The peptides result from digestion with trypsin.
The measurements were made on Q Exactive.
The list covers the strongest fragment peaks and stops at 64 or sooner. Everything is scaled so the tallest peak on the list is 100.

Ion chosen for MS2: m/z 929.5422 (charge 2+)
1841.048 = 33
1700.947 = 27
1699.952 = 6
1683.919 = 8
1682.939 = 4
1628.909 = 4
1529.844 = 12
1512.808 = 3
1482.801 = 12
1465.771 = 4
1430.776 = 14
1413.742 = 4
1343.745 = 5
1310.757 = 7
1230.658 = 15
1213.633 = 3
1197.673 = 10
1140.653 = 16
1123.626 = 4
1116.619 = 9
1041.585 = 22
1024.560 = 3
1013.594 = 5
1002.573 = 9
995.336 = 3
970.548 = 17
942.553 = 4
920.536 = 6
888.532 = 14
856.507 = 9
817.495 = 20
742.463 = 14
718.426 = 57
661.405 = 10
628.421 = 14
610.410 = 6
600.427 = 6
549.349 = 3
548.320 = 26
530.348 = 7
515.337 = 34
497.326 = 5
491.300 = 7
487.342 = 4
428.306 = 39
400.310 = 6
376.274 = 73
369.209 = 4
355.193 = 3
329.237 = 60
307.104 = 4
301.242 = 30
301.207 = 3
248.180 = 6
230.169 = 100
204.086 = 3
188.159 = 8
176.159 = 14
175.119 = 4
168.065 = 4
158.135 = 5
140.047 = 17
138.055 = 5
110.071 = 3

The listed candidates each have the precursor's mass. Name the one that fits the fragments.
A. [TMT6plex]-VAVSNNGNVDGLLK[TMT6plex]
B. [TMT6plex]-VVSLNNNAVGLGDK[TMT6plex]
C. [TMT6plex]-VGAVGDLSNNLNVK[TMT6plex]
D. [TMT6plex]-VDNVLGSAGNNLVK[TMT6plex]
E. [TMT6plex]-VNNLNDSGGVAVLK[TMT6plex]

It is B, [TMT6plex]-VVSLNNNAVGLGDK[TMT6plex].

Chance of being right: 0.99
Peak labels:
- intact tag, 230.169
- a1, 301.242
- b1, 329.237
- y1, 376.274
- a2, 400.310
- b2, 428.306
- a3, 487.342
- y2, 491.300
- b3-H2O, 497.326
- b3, 515.337
- y3, 548.320
- a4, 600.427
- b4-H2O, 610.410
- b4, 628.421
- y4, 661.405
- y5, 718.426
- b5, 742.463
- y6, 817.495
- b6, 856.507
- y7, 888.532
- prec-H2O^2+, 920.536
- a7, 942.553
- b7, 970.548
- y8, 1002.573
- a8, 1013.594
- b8-NH3, 1024.560
- b8, 1041.585
- y9, 1116.619
- b9-NH3, 1123.626
- b9, 1140.653
- b10, 1197.673
- y10-NH3, 1213.633
- y10, 1230.658
- b11, 1310.757
- y11, 1343.745
- y12-NH3, 1413.742
- y12, 1430.776
- b13-NH3, 1465.771
- b13, 1482.801
- y13-NH3, 1512.808
- y13, 1529.844